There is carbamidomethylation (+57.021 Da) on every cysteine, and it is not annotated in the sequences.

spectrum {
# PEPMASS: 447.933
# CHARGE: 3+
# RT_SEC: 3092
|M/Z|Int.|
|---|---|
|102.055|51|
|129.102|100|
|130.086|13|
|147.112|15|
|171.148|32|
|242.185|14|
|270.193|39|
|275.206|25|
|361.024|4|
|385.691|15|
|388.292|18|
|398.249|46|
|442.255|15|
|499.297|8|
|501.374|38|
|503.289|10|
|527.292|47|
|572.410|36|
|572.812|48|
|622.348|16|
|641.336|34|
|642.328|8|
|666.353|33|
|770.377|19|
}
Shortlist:
#1 RLQENEALLKK | secure, 99%
Mods: none; Elemental formula: C58H104N18O18; Calculated monoisotopic mass: 1340.7776 Da; Bonds covered: 9 of 10; Protein match: Valine--tRNA ligase (valS, Q88P76); Observed mass: 1340.777 Da; Order not shown by the fragments: R1-L2
Interpreted peaks:
102.055 E immonium
129.102 y1-H2O
130.086 y1-NH3
147.112 y1
242.185 int LK
270.193 b2
275.206 y2
385.691 b6++
388.292 y3
398.249 b3
442.255 p-NH3+++
499.297 a4
501.374 y4
527.292 b4
572.410 y5
641.336 b5
770.377 b6

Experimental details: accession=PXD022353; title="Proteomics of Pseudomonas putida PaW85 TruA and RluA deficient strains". The sample originates from Pseudomonas putida KT2440. Experimental condition: strain: PaW85 (KT2440 isogenic); material: whole cells; genotype: rluA deletion; medium: M9 glucose + casamino acids; time: mid-log phase. The protease here was trypsin. Analysis was carried out on LTQ Orbitrap XL.